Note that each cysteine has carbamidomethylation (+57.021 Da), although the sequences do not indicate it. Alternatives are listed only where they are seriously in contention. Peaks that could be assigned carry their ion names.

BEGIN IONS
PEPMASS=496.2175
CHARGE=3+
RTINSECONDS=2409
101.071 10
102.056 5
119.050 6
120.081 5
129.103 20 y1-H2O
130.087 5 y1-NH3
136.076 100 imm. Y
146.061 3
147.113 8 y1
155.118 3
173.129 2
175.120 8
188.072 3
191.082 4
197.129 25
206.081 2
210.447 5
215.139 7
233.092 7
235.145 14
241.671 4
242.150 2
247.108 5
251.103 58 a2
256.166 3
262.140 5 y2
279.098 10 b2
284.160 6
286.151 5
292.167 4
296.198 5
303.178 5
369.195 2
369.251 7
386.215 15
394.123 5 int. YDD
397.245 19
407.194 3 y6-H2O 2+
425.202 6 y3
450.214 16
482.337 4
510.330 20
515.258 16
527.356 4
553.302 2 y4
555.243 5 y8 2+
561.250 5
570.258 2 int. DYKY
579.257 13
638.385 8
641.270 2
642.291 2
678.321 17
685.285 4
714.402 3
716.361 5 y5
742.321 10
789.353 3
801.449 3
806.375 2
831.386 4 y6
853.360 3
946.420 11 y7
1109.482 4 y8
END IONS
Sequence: DYVYDDYKYN(deam)K
Reliability: 0.99
Next best: -
Theoretical neutral mass: 1485.6300 Da; Matched intensity: 44%; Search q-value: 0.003

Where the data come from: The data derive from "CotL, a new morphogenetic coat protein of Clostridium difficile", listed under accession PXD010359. organism=Clostridioides difficile 630. Sample conditions: strain: 630; material: spores; extract: total spore proteins, urea 8 M. enzyme=trypsin. Tandem mass spectra were obtained on Q Exactive HF by means of HCD fragmentation.